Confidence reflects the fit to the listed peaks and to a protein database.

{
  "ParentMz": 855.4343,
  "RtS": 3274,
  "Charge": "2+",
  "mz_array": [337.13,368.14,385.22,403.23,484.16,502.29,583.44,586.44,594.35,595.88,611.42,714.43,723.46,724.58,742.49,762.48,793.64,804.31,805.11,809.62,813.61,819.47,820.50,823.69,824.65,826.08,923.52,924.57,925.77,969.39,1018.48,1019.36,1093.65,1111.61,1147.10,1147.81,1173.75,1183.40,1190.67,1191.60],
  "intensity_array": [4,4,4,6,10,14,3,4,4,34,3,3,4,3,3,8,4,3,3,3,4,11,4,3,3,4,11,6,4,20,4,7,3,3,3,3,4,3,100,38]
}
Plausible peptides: {"SVFSVPGLSNQSFQGR": 0.90}
Chemical formula: C75H116N22O24
Precursor error: +0.4 ppm
Intensity explained: 68%
Backbone bonds with an ion: 5 of 15
Measured neutral mass: 1708.854 Da
Assigned peaks:
1190.67 y11
1191.60 y11 M+1
595.88 y11++
502.29 b5-H2O
923.52 y8
819.47 y7-NH3
762.48 y14++
924.57 y8 M+1
403.23 b4-H2O
1173.75 y11-NH3
594.35 y5
820.50 y7-NH3 M+1
1018.48 y9-H2O
1093.65 y10

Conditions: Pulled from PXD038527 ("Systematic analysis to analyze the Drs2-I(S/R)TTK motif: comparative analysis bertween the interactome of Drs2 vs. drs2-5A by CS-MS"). Sample: Saccharomyces cerevisiae. Peptides were generated by digestion with trypsin. Instrument used: LTQ Orbitrap Velos. Fragmentation used: CID. The fragment scans are low resolution (about ±0.5 m/z).